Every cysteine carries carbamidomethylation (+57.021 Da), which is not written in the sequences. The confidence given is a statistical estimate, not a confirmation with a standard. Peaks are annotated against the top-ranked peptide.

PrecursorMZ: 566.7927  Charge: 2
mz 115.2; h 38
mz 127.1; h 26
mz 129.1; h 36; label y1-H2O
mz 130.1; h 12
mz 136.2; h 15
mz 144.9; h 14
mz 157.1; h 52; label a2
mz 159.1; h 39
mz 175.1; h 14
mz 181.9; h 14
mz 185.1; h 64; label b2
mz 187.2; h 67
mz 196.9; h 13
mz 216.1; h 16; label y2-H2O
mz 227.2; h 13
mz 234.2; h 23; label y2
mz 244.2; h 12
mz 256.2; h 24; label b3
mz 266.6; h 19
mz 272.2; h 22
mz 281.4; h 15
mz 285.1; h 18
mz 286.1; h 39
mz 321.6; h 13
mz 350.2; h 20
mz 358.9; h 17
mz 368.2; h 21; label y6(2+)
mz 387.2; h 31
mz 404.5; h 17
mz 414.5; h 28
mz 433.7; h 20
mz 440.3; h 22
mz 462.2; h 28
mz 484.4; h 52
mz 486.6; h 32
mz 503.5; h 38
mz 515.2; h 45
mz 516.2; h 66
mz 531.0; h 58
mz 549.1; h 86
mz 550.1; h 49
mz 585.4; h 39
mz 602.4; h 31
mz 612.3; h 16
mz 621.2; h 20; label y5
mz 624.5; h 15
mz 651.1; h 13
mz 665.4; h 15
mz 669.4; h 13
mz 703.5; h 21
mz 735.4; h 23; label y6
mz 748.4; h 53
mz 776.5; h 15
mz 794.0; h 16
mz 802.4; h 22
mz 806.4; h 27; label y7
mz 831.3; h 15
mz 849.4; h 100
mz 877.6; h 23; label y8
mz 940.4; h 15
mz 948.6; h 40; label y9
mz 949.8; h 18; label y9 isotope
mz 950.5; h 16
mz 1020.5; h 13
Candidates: {"LAAAANCQVSK": "good, 90%"}
Modifications: only the fixed ones | Chemical formula: C46H81N15O16S | Calculated mass: 1131.5706 Da | Matched intensity: 21% | Bonds covered: 6 of 10 | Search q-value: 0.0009 | Species: Homo sapiens | Observed mass: 1131.571 Da

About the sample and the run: organism=Homo sapiens. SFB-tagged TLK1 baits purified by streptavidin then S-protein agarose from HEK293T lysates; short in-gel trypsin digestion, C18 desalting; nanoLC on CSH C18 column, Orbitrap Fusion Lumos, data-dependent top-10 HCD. Sample details: strain: HEK293T; material: cells; treatment: tandem affinity purification with SFB-TLK1 bait; extract: streptavidin and S-protein affinity purified complexes. Proteins were proteolysed with trypsin. The measurements were made on Orbitrap Fusion Lumos. Fragment m/z values are accurate only to about 0.5.